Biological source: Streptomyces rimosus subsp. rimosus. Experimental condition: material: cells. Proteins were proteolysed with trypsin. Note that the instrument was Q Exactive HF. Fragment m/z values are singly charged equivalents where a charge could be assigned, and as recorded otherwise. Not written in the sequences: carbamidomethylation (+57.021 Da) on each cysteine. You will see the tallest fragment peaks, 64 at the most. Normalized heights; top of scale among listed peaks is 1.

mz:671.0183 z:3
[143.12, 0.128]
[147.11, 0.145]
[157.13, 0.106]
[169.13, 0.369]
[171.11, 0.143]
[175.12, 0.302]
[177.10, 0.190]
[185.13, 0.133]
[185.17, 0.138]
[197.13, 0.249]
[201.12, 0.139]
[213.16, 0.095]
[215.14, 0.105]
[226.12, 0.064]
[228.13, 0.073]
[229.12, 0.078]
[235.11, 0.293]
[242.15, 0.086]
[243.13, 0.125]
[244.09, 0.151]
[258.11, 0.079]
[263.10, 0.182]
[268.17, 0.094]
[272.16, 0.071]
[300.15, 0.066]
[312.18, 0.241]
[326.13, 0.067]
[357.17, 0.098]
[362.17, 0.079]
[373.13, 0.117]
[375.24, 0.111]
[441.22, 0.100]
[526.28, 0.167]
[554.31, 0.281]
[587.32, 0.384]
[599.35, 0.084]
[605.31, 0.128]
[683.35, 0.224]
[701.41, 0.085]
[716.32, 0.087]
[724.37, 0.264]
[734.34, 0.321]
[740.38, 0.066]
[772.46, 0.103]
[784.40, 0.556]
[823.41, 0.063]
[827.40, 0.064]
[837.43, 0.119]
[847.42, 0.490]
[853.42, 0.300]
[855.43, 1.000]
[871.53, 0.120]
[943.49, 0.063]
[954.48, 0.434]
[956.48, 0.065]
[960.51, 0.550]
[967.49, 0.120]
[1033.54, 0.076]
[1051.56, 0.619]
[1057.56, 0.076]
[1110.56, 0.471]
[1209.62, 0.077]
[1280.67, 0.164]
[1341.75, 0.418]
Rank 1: DFVDKEILPVATELEHR
ID confidence: 99%
Not ruled out: none close
Share of listed intensity explained: 57% | Bonds covered: 13 of 16 | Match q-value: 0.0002 | Source protein: Acyl-CoA dehydrogenase (mmgC6, A0ABY3YV87) | Protein positions: 24-40 | Precursor neutral mass: 2010.033 Da
Explained peaks: y1 175.12; y2 312.18; y3 441.22; y4 554.31; y5 683.35; y6 784.40; y7 855.43; y9 1051.56; y9^2 526.28; b2 263.10; b3 362.17; b6 734.34; b7 847.42; b8 960.51; b9 1057.56; y7-H2O 837.43; y9-H2O 1033.54; b6-H2O 716.32; a2 235.11; internal-VA-CO 143.12; internal-PV-CO 169.13; internal-VA 171.11; internal-PV 197.13; internal-EI-CO 215.14; internal-EI 243.13; internal-PVA 268.17; internal-VAT 272.16